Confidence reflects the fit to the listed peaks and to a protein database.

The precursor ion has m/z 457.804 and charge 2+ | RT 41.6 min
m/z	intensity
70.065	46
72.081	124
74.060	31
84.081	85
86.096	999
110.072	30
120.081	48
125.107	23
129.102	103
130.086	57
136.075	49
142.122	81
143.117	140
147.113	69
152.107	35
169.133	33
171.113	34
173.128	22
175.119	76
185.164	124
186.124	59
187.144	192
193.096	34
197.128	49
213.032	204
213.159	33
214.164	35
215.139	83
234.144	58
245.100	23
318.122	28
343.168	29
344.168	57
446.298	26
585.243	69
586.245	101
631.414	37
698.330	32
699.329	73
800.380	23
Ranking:
1) GLIK[+57.0215]LVSK - 75%
Measured neutral mass: 913.593 Da
Peak labels: 147.113 (y1), 234.144 (y2), 446.298 (y4), 631.414 (y5), 171.113 (b2), 129.102 (y1-H2O), 130.086 (y1-NH3), 215.139 (y4-NH3++), 143.117 (a2), 185.164 (LV-CO internal), 213.159 (LV internal), 72.081 (immonium V), 84.081 (immonium K-NH3), 86.096 (immonium L/I)

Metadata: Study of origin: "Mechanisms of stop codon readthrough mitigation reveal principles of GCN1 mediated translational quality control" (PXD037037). Organisms in this study: Caenorhabditis elegans and Homo sapiens. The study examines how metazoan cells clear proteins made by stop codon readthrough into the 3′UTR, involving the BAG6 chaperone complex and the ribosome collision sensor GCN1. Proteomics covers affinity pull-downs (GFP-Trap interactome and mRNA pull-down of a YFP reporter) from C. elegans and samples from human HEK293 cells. The proteins were cleaved with trypsin. Precursors were fragmented using HCD; instrument: Q Exactive HF.